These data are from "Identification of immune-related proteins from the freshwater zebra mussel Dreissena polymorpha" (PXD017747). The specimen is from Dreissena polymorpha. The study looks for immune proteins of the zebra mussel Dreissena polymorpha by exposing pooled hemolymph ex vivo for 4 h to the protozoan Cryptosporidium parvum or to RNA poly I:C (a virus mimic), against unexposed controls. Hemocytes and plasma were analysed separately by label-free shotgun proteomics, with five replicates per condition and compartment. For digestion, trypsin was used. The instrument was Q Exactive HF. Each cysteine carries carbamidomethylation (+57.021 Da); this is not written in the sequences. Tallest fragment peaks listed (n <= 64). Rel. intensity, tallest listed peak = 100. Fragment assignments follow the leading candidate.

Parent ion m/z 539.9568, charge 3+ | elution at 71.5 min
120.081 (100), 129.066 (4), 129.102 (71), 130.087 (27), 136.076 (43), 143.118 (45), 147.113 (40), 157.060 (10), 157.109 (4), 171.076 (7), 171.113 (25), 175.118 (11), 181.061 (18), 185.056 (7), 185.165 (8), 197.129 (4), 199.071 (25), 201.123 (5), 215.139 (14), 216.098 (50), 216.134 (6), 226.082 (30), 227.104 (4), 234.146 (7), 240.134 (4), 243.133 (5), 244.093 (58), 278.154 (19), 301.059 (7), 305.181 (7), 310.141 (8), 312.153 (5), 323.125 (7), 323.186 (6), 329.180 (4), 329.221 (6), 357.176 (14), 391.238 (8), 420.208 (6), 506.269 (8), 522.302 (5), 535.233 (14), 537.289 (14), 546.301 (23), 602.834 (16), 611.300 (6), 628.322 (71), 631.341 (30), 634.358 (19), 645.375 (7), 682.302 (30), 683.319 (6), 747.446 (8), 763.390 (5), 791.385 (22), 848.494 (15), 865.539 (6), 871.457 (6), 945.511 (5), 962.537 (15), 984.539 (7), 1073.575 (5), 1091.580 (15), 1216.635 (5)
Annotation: 147.11 -> y1, 278.15 -> y2, 391.24 -> y3, 506.27 -> y4, 634.36 -> y5, 747.45 -> y6, 848.49 -> y7, 962.54 -> y8, 1091.58 -> y9, 602.83 -> y10++, 631.34 -> y11++, 244.09 -> b2, 357.18 -> b3, 129.10 -> y1-H2O, 130.09 -> y1-NH3, 945.51 -> y8-NH3, 1073.58 -> y9-H2O, 537.29 -> y9-H2O++, 226.08 -> b2-H2O, 216.10 -> a2, 329.18 -> a3
Best candidate: NEIGLENTLKDIMK
Est. probability: 0.99
Mods: none | Theoretical neutral mass: 1616.8444 Da | Share of listed intensity explained: 43% | Backbone bonds with an ion: 12 of 13 | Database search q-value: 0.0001 | Protein match: C1q domain-containing protein (DPMN_133673, A0A9D4JB81) | Protein positions: 44-57 | Stretches of unproven order: N1-E2